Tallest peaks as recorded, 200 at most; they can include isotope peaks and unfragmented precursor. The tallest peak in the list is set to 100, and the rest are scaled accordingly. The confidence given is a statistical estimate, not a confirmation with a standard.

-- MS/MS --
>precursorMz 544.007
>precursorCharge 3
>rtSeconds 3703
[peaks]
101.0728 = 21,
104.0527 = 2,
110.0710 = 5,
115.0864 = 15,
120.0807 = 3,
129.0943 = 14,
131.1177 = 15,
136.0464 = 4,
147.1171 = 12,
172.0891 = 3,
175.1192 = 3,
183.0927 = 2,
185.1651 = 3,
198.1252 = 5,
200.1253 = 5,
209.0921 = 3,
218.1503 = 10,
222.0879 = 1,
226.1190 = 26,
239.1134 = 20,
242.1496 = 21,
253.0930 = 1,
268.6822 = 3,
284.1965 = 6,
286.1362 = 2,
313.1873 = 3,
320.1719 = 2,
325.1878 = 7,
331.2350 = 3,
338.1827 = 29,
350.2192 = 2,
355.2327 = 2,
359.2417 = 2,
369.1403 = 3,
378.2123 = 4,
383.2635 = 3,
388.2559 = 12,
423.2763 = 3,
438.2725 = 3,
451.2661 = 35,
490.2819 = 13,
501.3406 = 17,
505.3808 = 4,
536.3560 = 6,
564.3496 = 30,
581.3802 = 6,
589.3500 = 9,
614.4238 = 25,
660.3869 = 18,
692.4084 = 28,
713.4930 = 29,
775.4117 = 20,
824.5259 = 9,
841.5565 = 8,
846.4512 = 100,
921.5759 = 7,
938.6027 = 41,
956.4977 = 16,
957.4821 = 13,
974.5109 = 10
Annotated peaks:
m/z 218.1503: y(2)
m/z 331.2350: y(3)
m/z 388.2559: y(4)
m/z 501.3406: y(5)
m/z 614.4238: y(6)
m/z 713.4930: y(7)
m/z 841.5565: y(8)
m/z 938.6027: y(9)
m/z 239.1134: b(2)
m/z 338.1827: b(3)
m/z 451.2661: b(4)
m/z 564.3496: b(5)
m/z 692.4084: b(6)
m/z 824.5259: y(8)-17
m/z 921.5759: y(9)-17
m/z 320.1719: b(3)-18
m/z 536.3560: a(5)
m/z 198.1252: int(QP-28)
m/z 226.1190: int(QP)
m/z 284.1965: int(ILG)
m/z 325.1878: int(PQV)
m/z 350.2192: int(HVL)
m/z 355.2327: int(LLQ)
m/z 383.2635: int(VILG)
m/z 438.2725: int(PQVI)
m/z 110.0710: Imm-H
Assignment: THVLLQPQVILGIAK 99%
Modifications: none
Matched intensity: 51%
Backbone bonds with an ion: 12 of 14
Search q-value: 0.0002
Protein match: Serum albumin 2-like (alb2, A0AAD8GI69)
Position in protein: 170-184
Stretches of unproven order: T1-H2, A14-K15
Probably mixed in: IQADAVMALR [z=2] - y(1) 175.1192, b(2) 242.1496, b(3) 313.1873, y(3) 359.2417, y(4) 490.2819, y(5) 589.3500, y(6) 660.3869, y(7) 775.4117, y(8) 846.4512, y(9) 974.5109

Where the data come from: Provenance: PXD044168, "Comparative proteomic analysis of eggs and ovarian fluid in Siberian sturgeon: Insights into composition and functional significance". Organism: Acipenser baerii. Egg proteins extracted in urea/CHAPS lysis buffer; FASP digestion with TCEP/MMTS and trypsin; Evosep One 88 min gradient on C18 AQ column; Orbitrap Exploris 480 data-dependent acquisition, top 40, HCD NCE 30%. Proteins were cut into peptides with trypsin. Note that the instrument was Orbitrap Exploris 480.